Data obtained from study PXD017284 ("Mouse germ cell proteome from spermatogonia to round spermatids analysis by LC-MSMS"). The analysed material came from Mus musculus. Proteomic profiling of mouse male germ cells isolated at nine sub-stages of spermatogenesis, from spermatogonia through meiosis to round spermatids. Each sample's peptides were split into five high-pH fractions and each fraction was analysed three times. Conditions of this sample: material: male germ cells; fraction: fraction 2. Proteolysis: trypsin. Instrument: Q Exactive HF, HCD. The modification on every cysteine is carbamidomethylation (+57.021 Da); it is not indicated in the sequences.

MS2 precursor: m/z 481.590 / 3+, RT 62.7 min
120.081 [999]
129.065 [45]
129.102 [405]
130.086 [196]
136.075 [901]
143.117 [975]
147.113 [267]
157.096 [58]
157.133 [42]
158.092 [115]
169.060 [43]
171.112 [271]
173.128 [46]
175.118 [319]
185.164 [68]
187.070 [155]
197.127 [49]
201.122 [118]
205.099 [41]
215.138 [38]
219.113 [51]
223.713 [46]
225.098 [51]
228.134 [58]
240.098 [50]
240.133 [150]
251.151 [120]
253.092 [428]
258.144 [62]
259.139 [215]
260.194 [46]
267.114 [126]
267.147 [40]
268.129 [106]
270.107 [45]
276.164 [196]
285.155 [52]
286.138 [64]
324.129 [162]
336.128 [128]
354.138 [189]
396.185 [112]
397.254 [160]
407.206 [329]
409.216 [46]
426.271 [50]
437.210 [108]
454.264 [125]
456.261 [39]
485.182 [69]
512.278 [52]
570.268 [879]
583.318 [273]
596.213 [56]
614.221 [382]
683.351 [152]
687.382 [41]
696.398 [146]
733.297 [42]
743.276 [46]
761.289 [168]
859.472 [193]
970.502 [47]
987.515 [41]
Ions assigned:
129.102: y_1-H2O
130.086: y_1-NH3
136.075: Imm-Y
143.117: a_2
147.113: y_1
171.112: b_2
260.194: y_2
268.129: internal VEG-H2O
285.155: internal GVQ
286.138: internal VEG
324.129: internal ADH
397.254: y_3
437.210: internal IADH
512.278: y_4
583.318: y_5
696.398: y_6
859.472: y_7
970.502: y_8-NH3
987.515: y_8
Proposed peptide: AVEGVQYIADHLK
Posterior probability: 99%
Could also be: none in contention
Theoretical neutral mass: 1441.7565 Da | Intensity explained: 40% | Cleavages seen: 9 of 12 | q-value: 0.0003 | Protein: Neuronal acetylcholine receptor subunit alpha-4 (Chrna4, O70174) | Organism: Mus musculus | Order not shown by the fragments: A1-V2, E3-V5
Likely also present: DHTMEFIYMTR/3 at m/z 481.88, with y_1 175.118, b_2 253.092, y_2 276.164, b_3 354.138, y_3 407.206, b_4 485.182, y_4 570.268, b_5 614.221, y_5 683.351, b_6 761.289